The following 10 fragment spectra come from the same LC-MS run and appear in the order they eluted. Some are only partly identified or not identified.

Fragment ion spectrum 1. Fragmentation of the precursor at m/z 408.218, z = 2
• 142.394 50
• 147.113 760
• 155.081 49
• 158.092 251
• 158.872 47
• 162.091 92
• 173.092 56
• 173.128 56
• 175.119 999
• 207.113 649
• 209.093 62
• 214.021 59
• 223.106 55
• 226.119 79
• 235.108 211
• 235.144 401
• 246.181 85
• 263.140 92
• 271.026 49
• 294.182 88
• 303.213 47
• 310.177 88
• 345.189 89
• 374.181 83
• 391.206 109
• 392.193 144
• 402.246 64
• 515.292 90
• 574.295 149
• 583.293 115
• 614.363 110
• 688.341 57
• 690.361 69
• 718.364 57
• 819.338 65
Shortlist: no reliable match

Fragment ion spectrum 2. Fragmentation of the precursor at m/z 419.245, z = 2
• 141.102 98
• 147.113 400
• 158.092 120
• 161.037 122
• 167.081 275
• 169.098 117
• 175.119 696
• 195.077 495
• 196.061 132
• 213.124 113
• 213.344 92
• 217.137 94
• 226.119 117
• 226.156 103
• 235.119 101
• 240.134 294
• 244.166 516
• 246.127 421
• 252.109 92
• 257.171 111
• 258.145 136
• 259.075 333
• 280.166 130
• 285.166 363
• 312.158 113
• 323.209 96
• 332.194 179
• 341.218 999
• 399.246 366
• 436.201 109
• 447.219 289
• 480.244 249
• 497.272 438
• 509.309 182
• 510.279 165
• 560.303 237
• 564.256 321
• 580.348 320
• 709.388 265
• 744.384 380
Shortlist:
#1 KEAPAPPK | 0.90
Fragment matches:
m/z 341.218: y3
m/z 244.166: y2
m/z 497.272: b5
m/z 147.113: y1
m/z 580.348: y6
m/z 240.134: b2-18
m/z 709.388: y7
m/z 480.244: b5-17
m/z 509.309: y5
m/z 258.145: b2
m/z 312.158: b3-17
m/z 226.156: y2-18
m/z 323.209: y3-18

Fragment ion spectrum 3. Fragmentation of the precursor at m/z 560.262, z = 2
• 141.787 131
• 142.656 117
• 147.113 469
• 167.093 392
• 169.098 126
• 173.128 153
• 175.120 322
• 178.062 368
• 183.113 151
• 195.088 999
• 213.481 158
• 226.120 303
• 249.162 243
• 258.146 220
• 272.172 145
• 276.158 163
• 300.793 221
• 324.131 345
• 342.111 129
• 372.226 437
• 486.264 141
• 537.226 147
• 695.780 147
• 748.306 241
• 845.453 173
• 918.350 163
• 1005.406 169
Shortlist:
#1 GHEFYNPQK | 0.80
Fragment matches:
m/z 195.088: b2
m/z 147.113: y1
m/z 372.226: y3
m/z 167.093: a2
m/z 324.131: b3
m/z 226.120: internal PQ
m/z 748.306: b6
m/z 258.146: y2-17
m/z 486.264: y4

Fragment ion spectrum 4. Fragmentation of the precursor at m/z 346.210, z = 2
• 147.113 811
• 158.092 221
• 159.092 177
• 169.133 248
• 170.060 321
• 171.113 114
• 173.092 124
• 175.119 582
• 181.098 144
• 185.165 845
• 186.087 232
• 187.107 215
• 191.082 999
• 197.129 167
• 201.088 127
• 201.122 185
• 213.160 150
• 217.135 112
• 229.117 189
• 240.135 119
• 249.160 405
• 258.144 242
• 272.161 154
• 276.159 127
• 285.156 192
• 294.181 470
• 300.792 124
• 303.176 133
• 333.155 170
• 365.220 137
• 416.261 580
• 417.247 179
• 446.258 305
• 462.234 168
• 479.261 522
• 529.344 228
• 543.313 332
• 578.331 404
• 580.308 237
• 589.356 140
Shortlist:
#1 LVGGFAK | 0.45
Fragment matches:
m/z 185.165: a2
m/z 147.113: y1
m/z 479.261: y5
m/z 578.331: y6
m/z 201.122: y2-17
m/z 333.155: internal GGFA
m/z 462.234: y5-17
m/z 213.160: b2
m/z 365.220: y3
m/z 240.135: y5^2+

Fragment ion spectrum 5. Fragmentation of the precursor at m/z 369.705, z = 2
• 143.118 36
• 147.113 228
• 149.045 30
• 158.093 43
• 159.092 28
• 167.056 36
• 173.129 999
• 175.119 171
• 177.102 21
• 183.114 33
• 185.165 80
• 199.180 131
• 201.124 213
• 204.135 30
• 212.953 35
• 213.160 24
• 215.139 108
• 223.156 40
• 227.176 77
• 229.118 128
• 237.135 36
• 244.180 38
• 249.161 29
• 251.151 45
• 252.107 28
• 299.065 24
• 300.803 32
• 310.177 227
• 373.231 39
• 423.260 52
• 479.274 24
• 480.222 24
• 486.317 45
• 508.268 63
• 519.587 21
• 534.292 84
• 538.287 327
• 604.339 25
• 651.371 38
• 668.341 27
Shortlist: unidentified

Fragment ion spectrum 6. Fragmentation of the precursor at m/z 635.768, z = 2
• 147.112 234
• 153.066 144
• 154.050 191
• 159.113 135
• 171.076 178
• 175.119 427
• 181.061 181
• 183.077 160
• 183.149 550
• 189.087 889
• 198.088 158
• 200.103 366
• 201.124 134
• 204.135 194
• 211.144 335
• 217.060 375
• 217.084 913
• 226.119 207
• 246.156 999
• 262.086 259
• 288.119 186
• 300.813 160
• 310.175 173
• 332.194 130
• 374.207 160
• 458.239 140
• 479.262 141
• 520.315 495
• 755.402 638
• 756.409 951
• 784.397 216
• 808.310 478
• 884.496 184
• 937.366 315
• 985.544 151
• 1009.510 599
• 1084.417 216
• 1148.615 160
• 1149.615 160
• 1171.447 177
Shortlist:
#1 VSFEMDEEER | 0.90
Fragment matches:
m/z 808.310: y6
m/z 175.119: y1
m/z 937.366: y7
m/z 1084.417: y8
m/z 1171.447: y9
m/z 159.113: a2

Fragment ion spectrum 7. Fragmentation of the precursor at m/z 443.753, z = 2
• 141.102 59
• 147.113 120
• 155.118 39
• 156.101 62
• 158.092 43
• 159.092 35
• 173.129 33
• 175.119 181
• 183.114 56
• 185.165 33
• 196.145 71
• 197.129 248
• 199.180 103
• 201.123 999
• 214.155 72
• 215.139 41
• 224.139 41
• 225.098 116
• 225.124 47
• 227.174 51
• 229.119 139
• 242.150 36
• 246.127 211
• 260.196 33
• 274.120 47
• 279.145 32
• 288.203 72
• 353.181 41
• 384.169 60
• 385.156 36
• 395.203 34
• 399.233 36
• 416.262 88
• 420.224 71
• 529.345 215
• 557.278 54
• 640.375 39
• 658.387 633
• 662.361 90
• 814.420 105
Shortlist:
#1 DIELQIR | 0.90
Fragment matches:
m/z 201.123: a2
m/z 658.387: y5
m/z 529.345: y4
m/z 175.119: y1
m/z 229.119: b2
m/z 416.262: y3
m/z 288.203: y2
m/z 214.155: internal LQ-28
m/z 158.092: y1-17
m/z 640.375: y5-18
m/z 242.150: internal LQ
m/z 399.233: y3-17

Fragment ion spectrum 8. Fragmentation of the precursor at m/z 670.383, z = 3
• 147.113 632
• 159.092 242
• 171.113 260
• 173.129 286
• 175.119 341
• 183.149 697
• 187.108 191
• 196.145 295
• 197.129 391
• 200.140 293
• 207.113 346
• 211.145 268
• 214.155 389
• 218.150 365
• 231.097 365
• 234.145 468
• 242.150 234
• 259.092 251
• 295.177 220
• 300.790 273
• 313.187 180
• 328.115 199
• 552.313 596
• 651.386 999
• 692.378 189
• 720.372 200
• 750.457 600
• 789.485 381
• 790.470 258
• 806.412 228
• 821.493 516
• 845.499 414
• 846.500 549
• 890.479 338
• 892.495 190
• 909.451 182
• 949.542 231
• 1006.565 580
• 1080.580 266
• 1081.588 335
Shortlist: unidentified

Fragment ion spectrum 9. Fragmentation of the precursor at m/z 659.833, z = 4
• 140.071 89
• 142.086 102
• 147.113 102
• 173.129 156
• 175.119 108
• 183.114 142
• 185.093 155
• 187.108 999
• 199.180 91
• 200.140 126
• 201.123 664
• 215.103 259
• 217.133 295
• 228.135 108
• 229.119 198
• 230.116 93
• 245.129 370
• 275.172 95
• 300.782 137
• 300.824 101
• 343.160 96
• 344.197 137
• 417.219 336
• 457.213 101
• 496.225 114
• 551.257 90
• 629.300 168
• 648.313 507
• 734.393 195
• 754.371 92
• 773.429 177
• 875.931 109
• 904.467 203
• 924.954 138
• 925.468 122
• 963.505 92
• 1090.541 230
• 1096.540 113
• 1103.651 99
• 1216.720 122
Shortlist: no reliable match

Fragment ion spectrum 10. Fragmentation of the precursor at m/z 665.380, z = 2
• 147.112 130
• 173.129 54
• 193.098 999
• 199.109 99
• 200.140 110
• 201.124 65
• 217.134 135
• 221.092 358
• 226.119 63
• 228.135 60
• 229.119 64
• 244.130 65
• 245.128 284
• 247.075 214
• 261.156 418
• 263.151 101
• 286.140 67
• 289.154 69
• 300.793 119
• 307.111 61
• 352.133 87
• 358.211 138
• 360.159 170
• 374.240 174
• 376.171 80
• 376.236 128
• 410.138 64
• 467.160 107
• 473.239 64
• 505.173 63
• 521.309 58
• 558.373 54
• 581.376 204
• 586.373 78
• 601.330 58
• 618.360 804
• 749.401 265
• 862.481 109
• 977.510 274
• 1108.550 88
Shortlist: no confident match
Several fragments fit a peptide of similar m/z: GYMDLMPFINK (2+, m/z 664.82): y1 147.112, b2 221.092, y2 261.156, b3 352.133, y3 374.240, b4 467.160, y4 521.309, y5 618.360, y6 749.401, y7 862.481, y8 977.510, y9 1108.550

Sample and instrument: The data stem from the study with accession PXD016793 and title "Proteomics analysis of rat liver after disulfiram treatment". Organism(s): Rattus norvegicus. Sample details: strain: Sprague-Dawley; material: liver; treatment: none (standard diet alone); dose: 0 mg/kg body weight; medium: standard diet; time: 12 weeks. Proteolytic enzyme: trypsin. Run on Q Exactive, fragmented with HCD.